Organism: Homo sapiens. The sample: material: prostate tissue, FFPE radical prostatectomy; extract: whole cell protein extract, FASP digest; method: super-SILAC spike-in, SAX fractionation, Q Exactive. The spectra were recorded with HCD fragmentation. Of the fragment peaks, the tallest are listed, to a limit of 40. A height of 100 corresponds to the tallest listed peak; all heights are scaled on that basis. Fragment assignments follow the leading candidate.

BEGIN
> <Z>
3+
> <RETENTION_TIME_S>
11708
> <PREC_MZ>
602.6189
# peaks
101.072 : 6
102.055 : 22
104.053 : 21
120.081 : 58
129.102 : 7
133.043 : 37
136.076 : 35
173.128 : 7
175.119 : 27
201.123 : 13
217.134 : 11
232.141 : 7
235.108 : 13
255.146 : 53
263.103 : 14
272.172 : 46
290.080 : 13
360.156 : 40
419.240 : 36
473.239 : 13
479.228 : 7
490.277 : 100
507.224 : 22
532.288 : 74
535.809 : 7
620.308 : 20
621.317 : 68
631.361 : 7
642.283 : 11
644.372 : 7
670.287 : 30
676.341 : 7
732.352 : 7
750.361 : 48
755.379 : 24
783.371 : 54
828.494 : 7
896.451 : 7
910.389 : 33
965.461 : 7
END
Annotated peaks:
immonium E: 102.06
immonium M: 104.05
immonium F: 120.08
immonium C(cam): 133.04
immonium Y: 136.08
y1: 175.12
internal FD-CO: 235.11
y2-NH3: 255.15
internal FD: 263.10
y2: 272.17
internal C[+57.0215]E: 290.08
internal PFD: 360.16
y3: 419.24
b4: 473.24
y4: 490.28
internal PFDF: 507.22
b5: 620.31
y5: 621.32
internal PFDFY: 670.29
y6-H2O: 732.35
y6: 750.36
a6: 755.38
b6: 783.37
b7: 896.45
y7: 910.39
Likeliest peptide: IPFDFYLC[+57.0215]EMAFPR (99%)
Formula: C86H120N18O21S2; Calculated mass: 1804.8317 Da; Error: +1.8 ppm; Matched intensity: 82%; Cleavages seen: 10 of 13; Source protein: Interleukin enhancer-binding factor 2 (ILF2, Q12905); Residues: 30-43; Precursor neutral mass: 1804.835 Da